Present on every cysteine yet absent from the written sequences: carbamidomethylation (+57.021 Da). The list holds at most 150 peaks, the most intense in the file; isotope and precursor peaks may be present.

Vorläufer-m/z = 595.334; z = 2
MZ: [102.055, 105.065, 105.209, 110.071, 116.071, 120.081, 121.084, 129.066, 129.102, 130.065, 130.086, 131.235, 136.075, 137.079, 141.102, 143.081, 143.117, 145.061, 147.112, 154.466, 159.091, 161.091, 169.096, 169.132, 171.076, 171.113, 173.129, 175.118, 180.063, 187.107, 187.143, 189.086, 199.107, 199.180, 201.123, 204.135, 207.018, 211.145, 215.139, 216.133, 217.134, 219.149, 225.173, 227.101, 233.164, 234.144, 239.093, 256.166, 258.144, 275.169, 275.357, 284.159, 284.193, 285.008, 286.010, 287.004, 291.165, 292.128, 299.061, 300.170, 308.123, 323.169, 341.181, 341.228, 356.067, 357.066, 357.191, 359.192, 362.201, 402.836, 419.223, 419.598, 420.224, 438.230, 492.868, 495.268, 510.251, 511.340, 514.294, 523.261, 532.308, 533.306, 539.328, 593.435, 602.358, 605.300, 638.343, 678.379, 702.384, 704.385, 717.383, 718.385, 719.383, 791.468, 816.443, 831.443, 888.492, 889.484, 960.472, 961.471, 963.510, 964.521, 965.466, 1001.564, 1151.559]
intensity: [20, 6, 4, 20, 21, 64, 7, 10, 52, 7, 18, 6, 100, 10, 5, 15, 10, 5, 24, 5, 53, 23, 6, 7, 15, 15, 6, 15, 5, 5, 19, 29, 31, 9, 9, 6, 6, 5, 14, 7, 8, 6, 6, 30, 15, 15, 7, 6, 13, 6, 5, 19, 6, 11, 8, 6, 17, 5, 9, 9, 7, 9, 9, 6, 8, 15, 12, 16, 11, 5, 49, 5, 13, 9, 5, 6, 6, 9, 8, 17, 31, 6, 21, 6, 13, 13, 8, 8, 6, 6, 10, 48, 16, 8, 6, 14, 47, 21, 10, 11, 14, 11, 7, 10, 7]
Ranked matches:
1. STIGLWIGAGSK [99%]
PTMs: none
Bonds covered: 10 of 11
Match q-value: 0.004
Precursor neutral mass: 1188.653 Da
Ion assignments: y1 147.11, y2 234.14, y3 291.17, y4 362.20, y5 419.22, y6 532.31, y7 718.39, y9 888.49, y10 1001.56, b2 189.09, b4 359.19, y1-H2O 129.10, y1-NH3 130.09, y2-H2O 216.13, y6-H2O 514.29, y6-NH3++ 258.14, b2-H2O 171.08, b3-H2O 284.16, b4-H2O 341.18, a2 161.09, internal GLW 357.19, imm. W 159.09, y5 isotope 420.22, y6 isotope 533.31, y7 isotope 719.38

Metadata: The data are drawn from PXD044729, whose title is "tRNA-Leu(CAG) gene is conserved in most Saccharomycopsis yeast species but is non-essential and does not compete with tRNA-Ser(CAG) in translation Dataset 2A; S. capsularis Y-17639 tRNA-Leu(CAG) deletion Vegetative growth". The biological material was derived from Saccharomycopsis capsularis. Cells from YPD agar (3 days, 25°C) lysed and digested with LysC/trypsin using the Preomics iST kit (whole lysate or iST fractionation); C18 nanoLC with an ACN gradient; Q Exactive data-dependent top-12 HCD acquisition. Recorded for this sample: strain: NRRL Y-17639; genotype: tRNA-Leu(CAG) deletion; material: cells; medium: YPD agar; time: 3 days vegetative growth. Peptides were produced with trypsin as the protease. The measurements used Q Exactive as the mass spectrometer and HCD for fragmentation.